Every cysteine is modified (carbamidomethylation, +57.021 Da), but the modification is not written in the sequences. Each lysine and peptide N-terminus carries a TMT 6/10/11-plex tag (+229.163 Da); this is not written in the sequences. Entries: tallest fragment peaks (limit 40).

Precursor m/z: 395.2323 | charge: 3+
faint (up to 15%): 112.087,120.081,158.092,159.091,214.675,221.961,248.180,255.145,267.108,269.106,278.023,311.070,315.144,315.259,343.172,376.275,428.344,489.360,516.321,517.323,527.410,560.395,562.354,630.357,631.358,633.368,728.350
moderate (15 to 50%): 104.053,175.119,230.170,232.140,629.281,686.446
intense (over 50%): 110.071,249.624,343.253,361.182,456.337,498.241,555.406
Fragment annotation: y1 = 175.119, y2 = 232.140, y3 = 361.182, y4 = 498.241, y4(2+) = 249.624, y5 = 629.281, y5(2+) = 315.144, y6 = 728.350, b1 = 343.253, b2 = 456.337, b3 = 555.406, b4 = 686.446, y1-NH3 = 158.092, y3-H2O = 343.172, a1 = 315.259, a2 = 428.344, a3 = 527.410, int. HE = 267.108, int. MH = 269.106, immonium M = 104.053, immonium H = 110.071, immonium R-NH3 = 112.087, intact tag = 230.170
Call: IIVMHEGR
Match confidence: 99%
Monoisotopic mass: 1182.6746 Da
Precursor error: +0.4 ppm
Intensity explained: 86%
Cleavages seen: 7 of 7
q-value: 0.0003
Specificity: one end was not made by the enzyme
Order taken from the database: none

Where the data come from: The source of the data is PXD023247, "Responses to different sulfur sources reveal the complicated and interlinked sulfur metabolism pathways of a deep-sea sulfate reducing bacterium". Species: Oceanidesulfovibrio marinus. A sulfate-reducing bacterium isolated from deep-sea cold seep sediment was grown in sulfate-reducing medium with different added sulfur sources (sulfate, thiosulfate, sulfite, sulfide) or incubated in situ at a cold seep versus the laboratory, and its proteome was compared by TMT-labelled quantitative proteomics. The runs are high-pH reverse-phase fractions of a pooled TMT-labelled peptide mixture. The sample: run type: fraction series; strain: CS1; material: cells. Digestion protease: trypsin. Instrument: Q Exactive Plus, HCD.